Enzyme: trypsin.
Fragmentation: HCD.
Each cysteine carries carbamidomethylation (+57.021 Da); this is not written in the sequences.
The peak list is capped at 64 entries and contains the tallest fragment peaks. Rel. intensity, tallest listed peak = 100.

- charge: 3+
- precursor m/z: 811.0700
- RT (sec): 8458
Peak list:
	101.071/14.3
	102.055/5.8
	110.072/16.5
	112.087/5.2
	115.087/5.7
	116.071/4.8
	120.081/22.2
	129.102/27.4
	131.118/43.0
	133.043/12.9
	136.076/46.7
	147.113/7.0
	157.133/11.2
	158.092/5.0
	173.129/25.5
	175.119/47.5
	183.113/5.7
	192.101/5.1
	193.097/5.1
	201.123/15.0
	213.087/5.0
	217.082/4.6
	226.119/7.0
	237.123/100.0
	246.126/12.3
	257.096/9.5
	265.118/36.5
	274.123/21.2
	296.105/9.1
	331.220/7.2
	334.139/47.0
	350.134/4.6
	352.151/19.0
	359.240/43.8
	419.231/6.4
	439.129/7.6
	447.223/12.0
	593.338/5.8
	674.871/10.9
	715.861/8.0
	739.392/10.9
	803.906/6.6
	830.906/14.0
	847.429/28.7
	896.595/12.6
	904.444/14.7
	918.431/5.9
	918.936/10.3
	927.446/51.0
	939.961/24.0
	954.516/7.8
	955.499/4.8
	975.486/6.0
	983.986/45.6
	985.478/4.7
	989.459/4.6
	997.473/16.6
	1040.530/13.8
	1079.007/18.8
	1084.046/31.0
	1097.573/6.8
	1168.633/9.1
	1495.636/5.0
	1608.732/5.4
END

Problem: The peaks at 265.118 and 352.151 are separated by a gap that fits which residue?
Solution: Peak-to-peak difference 87.033; matches serine (S), residue mass 87.032.

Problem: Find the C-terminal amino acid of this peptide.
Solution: R = arginine.

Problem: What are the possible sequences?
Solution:
- TYSILCSEEYTIQNRVDIAR (prob. 99%)

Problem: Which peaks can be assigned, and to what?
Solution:
237.123,a2
927.446,y15 2+
175.119,y1
334.139,b3-H2O
136.076,imm Y
983.986,y16 2+
359.240,y3
265.118,b2
1084.046,y18 2+
847.429,y14 2+
173.129,int SI-CO
274.123,int LC
352.151,b3
201.123,int SI
101.071,imm Q
1040.530,y17 2+
133.043,imm C(cam)
246.126,int LC-CO
447.223,b4-H2O
674.871,y11 2+
739.392,y12 2+
918.936,y15-NH3 2+
1168.633,y10-NH3
954.516,y8-NH3
803.906,y13 2+
918.431,y15-H2O 2+
102.055,imm E
593.338,y10 2+
183.113,int SI-H2O
112.087,imm R-NH3
158.092,y1-NH3
217.082,int SE

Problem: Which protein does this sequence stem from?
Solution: Cohesin subunit SA-1 (STAG1, Q8WVM7), residues 639 to 658.